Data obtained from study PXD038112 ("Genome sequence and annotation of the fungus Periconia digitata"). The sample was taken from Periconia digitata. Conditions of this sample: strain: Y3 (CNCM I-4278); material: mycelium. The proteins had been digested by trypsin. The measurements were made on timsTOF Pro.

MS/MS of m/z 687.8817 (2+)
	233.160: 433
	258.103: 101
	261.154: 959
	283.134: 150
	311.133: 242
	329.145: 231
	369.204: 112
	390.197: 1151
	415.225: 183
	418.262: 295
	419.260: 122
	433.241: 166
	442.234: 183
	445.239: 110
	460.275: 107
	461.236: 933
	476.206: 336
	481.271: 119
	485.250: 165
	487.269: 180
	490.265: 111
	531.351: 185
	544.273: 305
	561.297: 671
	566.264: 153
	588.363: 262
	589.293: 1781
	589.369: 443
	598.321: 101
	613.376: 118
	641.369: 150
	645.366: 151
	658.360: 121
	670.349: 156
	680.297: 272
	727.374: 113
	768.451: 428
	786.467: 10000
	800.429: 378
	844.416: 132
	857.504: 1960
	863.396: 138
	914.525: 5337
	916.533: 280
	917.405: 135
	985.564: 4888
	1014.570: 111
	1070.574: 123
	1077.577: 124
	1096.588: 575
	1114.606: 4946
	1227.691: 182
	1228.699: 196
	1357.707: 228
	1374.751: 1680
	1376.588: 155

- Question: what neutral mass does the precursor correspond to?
  Multiplying (m/z − 1.00728) by 2 gives a neutral mass of 1373.749 Da.

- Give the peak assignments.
  y4 (418.262) | y5 (531.351) | y6 (588.363) | y8 (786.467) | y9 (857.504) | y10 (914.525) | y11 (985.564) | y12 (1114.606) | y13 (1227.691) | b2 (261.154) | b3 (390.197) | b4 (461.236) | b6 (589.293) | b9 (844.416) | y8-H2O (768.451) | y12-H2O (1096.588) | a2 (233.160) | a4 (433.241) | a6 (561.297) | precursor (1374.751) | int EAGA (329.145) | y13 iso1 (1228.699)

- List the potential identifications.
  FLEAGAPTGLTGLK, 99%

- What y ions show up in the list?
  y4, y5, y6, y8, y9, y10, y11, y12 and y13.